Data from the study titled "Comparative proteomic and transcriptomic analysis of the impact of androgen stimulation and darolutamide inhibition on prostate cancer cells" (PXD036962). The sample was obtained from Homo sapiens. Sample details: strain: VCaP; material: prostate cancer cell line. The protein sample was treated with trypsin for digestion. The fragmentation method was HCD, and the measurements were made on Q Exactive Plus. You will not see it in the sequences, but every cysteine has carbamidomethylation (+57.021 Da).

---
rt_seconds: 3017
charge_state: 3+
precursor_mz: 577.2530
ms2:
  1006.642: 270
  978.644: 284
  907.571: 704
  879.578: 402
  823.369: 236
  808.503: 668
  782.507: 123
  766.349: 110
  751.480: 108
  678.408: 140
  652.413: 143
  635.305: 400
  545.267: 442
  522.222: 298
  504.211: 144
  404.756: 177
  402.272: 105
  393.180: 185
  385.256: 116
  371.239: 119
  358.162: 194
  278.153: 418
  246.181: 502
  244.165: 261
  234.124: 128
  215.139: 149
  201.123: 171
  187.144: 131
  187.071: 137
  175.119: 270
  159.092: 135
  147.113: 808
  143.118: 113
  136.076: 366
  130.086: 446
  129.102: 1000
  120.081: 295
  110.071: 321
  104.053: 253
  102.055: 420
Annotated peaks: y1 +K 147.113; y2 +M 278.153; y3 +D 393.180; y4 +E 522.222; y5 +I 635.305; y6 +M 766.349; y7 +G 823.369; y1-H2O 129.102; y1-NH3 130.086; b4-NH3 504.211; internal IED 358.162; Imm-E 102.055; Imm-M 104.053; Imm-Y 136.076
Likeliest peptide: NDKYAGEEGMIEDMK
Conf.: high, 99%
Other contenders: nothing close
Chemical formula: C71H112N18O28S2; Explained intensity: 45%; Backbone bonds with an ion: 7 of 14; From protein: Protein polybromo-1 (PBRM1, Q86U86); Species: Homo sapiens
Probably mixed in: TLRPALVGVVK (2+), giving b2 215.139; y2 246.181; b3 371.239; y4 402.272; b6 652.413; b7 751.480; y8 782.507; b8 808.503; b9 907.571; b10 1006.642